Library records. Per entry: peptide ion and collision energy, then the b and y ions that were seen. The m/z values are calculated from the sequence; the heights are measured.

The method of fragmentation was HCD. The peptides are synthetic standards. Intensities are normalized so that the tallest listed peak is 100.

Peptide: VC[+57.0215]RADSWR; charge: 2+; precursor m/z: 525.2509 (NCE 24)
175.119	24.00 y1
260.106	6.00 b2
361.198	2.00 y2
395.701	4.00 y6^2
416.207	4.00 b3
438.195	2.00 b7^2
448.230	93.02 y3
475.717	6.00 y7^2
563.257	2.00 y4
602.271	100.00 b5
634.294	9.00 y5
689.304	8.00 b6
875.383	18.01 b7

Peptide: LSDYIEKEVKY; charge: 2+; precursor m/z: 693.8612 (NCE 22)
182.081	35.13 y1
201.123	25.68 b2
310.176	54.05 y2
316.150	17.57 b3
409.245	21.62 y3
479.214	22.97 b4
536.290	14.87 y8^2
538.287	6.76 y4
592.298	12.16 b5
593.803	40.55 y9^2
603.324	56.74 b10^2
666.382	14.87 y5
721.340	10.81 b6
795.425	35.13 y6
849.435	6.76 b7
908.509	33.79 y7
978.478	43.24 b8
1071.572	10.81 y8
1077.546	100.00 b9
1186.599	18.92 y9

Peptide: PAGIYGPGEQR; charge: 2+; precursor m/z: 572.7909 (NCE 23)
169.097	18.01 b2
175.119	2.00 y1
226.119	20.00 b3
303.178	11.00 y2
339.203	47.00 b4
403.693	2.00 y7^2
502.266	28.00 b5
524.265	5.00 y10^2
559.287	10.00 b6
586.294	23.00 y5
643.316	58.01 y6
806.379	100.00 y7
842.404	8.00 b9
919.463	8.00 y8
970.463	2.00 b10
976.485	42.99 y9
1047.522	16.00 y10

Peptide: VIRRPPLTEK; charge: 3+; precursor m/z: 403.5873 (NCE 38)
147.113	100.00 y1
213.160	26.83 b2
263.185	19.51 b4^2
276.155	14.64 y2
311.711	48.78 b5^2
360.237	43.90 b6^2
369.261	17.08 b3
377.203	24.39 y3
416.779	68.31 b7^2
467.303	36.60 b8^2
490.287	24.39 y4
525.362	21.95 b4
531.825	41.46 b9^2
587.340	19.51 y5
719.468	7.32 b6

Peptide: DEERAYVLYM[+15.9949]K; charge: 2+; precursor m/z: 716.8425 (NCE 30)
147.113	21.00 y1
245.077	2.00 b2
294.148	40.99 y2
432.198	7.00 b7^2
457.212	24.00 y3
488.740	9.00 b8^2
530.286	6.00 y8^2
570.296	11.00 y4
594.808	18.99 y9^2
601.258	1.00 b5
659.329	15.00 y10^2
669.364	2.00 y5
764.321	13.00 b6
863.389	52.98 b7
976.473	100.00 b8
1139.537	75.00 b9
1286.572	15.00 b10

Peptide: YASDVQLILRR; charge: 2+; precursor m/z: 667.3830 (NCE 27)
175.119	27.00 y1
235.108	14.00 b2
322.140	3.00 b3
331.220	1.00 y2
399.769	3.00 y6^2
437.167	7.00 b4
444.304	3.00 y3
449.303	100.00 y7^2
506.817	4.00 y8^2
536.235	5.00 b5
550.333	11.00 y9^2
557.388	4.00 y4
585.851	6.00 y10^2
664.294	3.00 b6
670.472	4.00 y5
777.378	2.00 b7
798.531	5.00 y6
890.462	2.00 b8
897.599	2.00 y7
1099.658	2.00 y9
1159.647	13.00 b10

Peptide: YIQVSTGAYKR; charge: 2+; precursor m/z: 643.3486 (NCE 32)
175.119	14.00 y1
277.155	25.00 b2
303.214	3.00 y2
348.195	2.00 y6^2
391.711	5.00 y7^2
405.213	45.00 b3
441.246	2.00 y8^2
466.277	5.00 y3
504.282	4.00 b4
505.275	16.00 y9^2
537.314	4.00 y4
561.817	7.00 y10^2
594.336	20.00 y5
695.383	24.00 y6
782.416	100.00 y7
881.484	68.02 y8
1009.543	68.02 y9
1122.627	2.00 y10

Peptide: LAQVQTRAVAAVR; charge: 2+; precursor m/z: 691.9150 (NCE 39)
175.119	100.00 y1
185.128	29.00 b2
274.187	6.00 y2
313.187	58.98 b3
345.224	8.00 y3
371.738	2.00 y7^2
399.235	7.00 b7^2
412.255	12.00 b4
416.262	17.00 y4
422.262	6.00 y8^2
434.754	6.00 b8^2
484.288	1.00 b9^2
486.291	5.00 y9^2
515.330	13.00 y5
519.806	3.00 b10^2
535.825	9.00 y10^2
540.314	2.00 b5
555.325	2.00 b11^2
586.367	31.01 y6
599.854	8.00 y11^2
604.859	2.00 b12^2
635.373	11.00 y12^2
742.468	2.00 y7
797.463	11.00 b7
843.516	2.00 y8
868.500	8.00 b8
967.568	7.00 b9
971.574	3.00 y9
1038.605	11.00 b10
1070.643	2.00 y10
1109.643	23.00 b11
1208.711	11.00 b12

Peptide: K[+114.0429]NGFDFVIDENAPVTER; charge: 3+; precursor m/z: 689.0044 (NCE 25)
175.119	5.00 y1
301.169	25.00 y5^2
304.162	3.00 y2
336.687	3.00 y6^2
357.188	2.00 b2
405.209	12.00 y3
412.190	3.00 b6^2
458.230	1.00 y8^2
461.725	6.00 b7^2
504.278	7.00 y4
518.267	3.00 b8^2
561.278	3.00 b4
572.286	4.00 y10^2
575.780	3.00 b9^2
601.330	100.00 y5
640.301	2.00 b10^2
672.367	28.00 y6
676.305	10.00 b5
697.323	2.00 b11^2
732.841	10.00 b12^2
786.410	33.01 y7
823.373	36.01 b6
915.453	15.00 y8
922.442	52.98 b7
1030.480	35.01 y9
1035.526	11.00 b8
1143.564	11.00 y10
1150.553	4.00 b9
1279.595	2.00 b10
1464.675	2.00 b12

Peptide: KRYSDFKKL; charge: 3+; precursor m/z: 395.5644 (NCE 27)
132.102	22.00 y1
224.637	2.00 b3^2
260.197	21.00 y2
268.184	100.00 y4^2
285.203	2.00 b2
325.666	6.00 b5^2
369.213	3.00 y6^2
388.292	16.00 y3
463.248	18.01 b7^2
527.296	12.00 b8^2
528.795	8.00 y8^2
650.326	52.98 b5
797.394	18.99 b6
925.489	20.00 b7